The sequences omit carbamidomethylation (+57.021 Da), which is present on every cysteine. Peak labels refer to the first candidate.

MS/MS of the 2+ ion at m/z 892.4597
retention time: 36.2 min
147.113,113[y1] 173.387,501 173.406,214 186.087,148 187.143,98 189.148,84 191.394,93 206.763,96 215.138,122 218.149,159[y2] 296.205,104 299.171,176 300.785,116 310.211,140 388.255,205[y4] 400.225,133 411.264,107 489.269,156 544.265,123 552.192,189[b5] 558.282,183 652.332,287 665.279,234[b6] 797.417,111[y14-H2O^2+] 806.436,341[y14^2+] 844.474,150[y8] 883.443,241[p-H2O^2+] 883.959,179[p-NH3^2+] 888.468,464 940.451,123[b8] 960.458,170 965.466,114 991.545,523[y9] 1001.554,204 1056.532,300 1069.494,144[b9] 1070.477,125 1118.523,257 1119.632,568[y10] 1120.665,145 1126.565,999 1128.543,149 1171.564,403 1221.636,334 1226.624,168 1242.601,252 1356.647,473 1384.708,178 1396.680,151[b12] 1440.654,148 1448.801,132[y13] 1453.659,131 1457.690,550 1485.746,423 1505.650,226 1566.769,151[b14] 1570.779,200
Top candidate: GDYTDIKFEVLDGIAK [0.99]
Backbone bonds with an ion: 10 of 15; Precursor neutral mass: 1782.905 Da; Order not shown by the fragments: G1-D2, T4-D5, V10-D12, G13-I14
Probable second peptide in the scan: LTITNADYQIYLNDK (2+), giving 215.138 -> b2 | 489.269 -> y4 | 652.332 -> y5 | 1056.532 -> y8 | 1171.564 -> y9 | 1242.601 -> y10 | 1356.647 -> y11 | 1457.690 -> y12 | 1570.779 -> y13

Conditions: Material from Ferrimicrobium acidiphilum DSM 19497 was analysed. Sample conditions: run type: fraction series; strain: DSM 19497; material: cells; fraction: basic reverse phase fraction 10. Digestion enzyme: trypsin. Setup: Orbitrap Fusion, HCD.